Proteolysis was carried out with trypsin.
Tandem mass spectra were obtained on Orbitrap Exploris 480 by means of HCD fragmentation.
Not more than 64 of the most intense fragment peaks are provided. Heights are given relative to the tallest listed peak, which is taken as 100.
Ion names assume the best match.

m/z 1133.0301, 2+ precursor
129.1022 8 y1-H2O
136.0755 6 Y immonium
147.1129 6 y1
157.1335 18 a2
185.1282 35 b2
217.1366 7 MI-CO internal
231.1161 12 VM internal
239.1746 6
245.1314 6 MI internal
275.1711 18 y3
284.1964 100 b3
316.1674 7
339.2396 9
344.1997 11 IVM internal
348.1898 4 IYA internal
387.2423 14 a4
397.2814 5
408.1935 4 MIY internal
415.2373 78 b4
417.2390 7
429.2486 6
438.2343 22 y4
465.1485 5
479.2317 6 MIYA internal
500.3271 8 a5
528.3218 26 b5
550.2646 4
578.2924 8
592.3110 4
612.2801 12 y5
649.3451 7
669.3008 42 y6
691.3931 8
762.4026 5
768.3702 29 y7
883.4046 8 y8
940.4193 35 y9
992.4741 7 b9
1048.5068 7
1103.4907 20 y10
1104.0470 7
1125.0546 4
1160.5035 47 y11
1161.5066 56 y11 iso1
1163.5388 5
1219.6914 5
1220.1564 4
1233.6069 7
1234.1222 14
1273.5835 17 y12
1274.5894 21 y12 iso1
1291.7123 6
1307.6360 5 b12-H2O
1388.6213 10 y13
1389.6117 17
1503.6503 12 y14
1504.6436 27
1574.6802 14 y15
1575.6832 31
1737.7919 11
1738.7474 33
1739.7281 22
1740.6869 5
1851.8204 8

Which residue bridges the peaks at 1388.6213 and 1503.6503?
Peak-to-peak difference 115.0290; matches aspartate (D), residue mass 115.0269.

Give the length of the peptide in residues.
Its length is 21 residues.

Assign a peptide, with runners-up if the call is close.
AIVMIYADDLGYGDVGC[Propionamide]YGAK
Certainty: fairly high

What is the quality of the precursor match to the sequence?
A theoretical m/z of 1133.0319 puts the error at -1.6 ppm.

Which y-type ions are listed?
y1, y3, y4, y5, y6, y7, y8, y9, y10, y11, y12, y13, y14 and y15.

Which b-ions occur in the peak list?
b2, b3, b4, b5 and b9.

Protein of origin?
Sulfatase (Amuc_0121, B2ULS2), residues 31 to 51.